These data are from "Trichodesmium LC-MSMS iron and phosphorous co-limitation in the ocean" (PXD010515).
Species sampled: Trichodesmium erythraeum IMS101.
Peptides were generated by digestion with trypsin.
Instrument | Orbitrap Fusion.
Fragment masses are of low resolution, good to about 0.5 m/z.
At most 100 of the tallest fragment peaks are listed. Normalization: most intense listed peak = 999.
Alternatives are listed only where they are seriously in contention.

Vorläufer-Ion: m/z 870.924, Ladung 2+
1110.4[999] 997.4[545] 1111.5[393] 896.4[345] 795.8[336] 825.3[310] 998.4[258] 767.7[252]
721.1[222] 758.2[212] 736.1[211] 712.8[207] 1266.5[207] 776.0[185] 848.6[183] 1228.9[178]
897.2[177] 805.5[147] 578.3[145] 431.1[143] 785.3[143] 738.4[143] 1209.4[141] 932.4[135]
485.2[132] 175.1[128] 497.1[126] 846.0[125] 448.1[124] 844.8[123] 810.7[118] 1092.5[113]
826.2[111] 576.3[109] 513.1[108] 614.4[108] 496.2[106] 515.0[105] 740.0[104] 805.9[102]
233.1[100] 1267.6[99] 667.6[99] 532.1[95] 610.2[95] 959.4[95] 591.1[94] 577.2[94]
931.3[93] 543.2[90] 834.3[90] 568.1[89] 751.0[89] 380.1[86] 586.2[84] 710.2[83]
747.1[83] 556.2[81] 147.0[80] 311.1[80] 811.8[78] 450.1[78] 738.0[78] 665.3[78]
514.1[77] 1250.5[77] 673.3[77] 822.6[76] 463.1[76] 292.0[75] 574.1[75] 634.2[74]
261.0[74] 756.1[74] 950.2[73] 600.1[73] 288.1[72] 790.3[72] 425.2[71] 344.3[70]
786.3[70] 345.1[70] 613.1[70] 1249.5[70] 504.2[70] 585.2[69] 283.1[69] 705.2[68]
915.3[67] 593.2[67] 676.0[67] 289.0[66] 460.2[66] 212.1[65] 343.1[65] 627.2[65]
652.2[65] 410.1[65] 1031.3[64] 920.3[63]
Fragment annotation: [(1110.4, "y10"), (997.4, "y9"), (1111.5, "y10 13C"), (896.4, "y8"), (825.3, "y7"), (998.4, "y9 13C"), (1266.5, "y12"), (897.2, "y8 13C"), (738.4, "y6"), (1209.4, "y11"), (175.1, "y1"), (1092.5, "y10-18"), (826.2, "y7 13C"), (515.0, "b6-17"), (1267.6, "y12 13C"), (532.1, "b6"), (591.1, "y5"), (574.1, "y5-17"), (288.1, "y2"), (613.1, "b7-18"), (1249.5, "y12-17"), (504.2, "y4"), (343.1, "b4-18")]
Sequence: TSDGNGVLTASFSSEIR, confident
Modified residues: none
Molecular formula: C72H117N21O29
Theoretical neutral mass: 1739.8326 Da
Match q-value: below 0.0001
Protein match: Chromophore lyase CpcS/CpeS 3 (cpcS3, Q10XB0)
Species: Trichodesmium erythraeum
Residues the ladder does not order: T1-N5, S14-E15